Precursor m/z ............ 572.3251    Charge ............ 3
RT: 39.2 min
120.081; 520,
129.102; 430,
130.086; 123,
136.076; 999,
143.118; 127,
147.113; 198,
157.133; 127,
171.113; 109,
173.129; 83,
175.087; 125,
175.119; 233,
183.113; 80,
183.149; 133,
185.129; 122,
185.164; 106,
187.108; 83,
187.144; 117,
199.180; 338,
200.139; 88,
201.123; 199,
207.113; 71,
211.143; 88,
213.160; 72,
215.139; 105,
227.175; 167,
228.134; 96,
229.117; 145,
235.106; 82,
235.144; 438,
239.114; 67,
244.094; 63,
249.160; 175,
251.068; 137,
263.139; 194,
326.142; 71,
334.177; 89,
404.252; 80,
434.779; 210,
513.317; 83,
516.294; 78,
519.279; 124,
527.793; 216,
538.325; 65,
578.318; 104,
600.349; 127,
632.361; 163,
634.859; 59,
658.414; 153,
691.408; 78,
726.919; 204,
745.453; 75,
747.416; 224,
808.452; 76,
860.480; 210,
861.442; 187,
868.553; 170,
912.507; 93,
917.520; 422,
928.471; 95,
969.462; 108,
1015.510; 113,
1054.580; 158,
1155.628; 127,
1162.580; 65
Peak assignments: y(1) +R (175.119), y(5) (513.317), y(6) +S (600.349), y(7) +F (747.416), y(9) +GI (917.520), y(10) +H (1054.580), y(10)^2+ (527.793), y(11) +T (1155.628), y(11)^2+ (578.318), y(12)^2+ +L (634.859), y(13)^2+ +I (691.408), y(14)^2+ +A (726.919), y(15)^2+ +Y (808.452), b(2) +VY (263.139), b(3) +A (334.177), y(10)-NH3^2+ (519.279), a(2) (235.144), int. GI-CO (143.118), int. AI-CO (157.133), int. GI (171.113), int. AI (185.129), int. LT-CO (187.144), int. IL-CO (199.180), int. YA-CO (207.113), int. LT (215.139), int. IL (227.175), int. YA (235.106), int. TH (239.114), Imm-F (120.081), Imm-Y (136.076)
Ranking:
1) VYAILTHGIFSGPALR 99%
Theoretical neutral mass: 1713.9566 Da
Precursor error: -1.8 ppm
Bond coverage: 11 of 15
Source protein: ribose-phosphate diphosphokinase (pdam_00013062, A0A3M6TJS4)
Position in protein: 244-259
Order not shown by the fragments: G8-I9, G12-L15

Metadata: This sample is of Pocillopora acuta origin. The sample: material: whole larvae (pool of 10); time: planula larva. Proteins were digested with trypsin. Spectra were acquired by HCD fragmentation; the instrument was Q Exactive HF.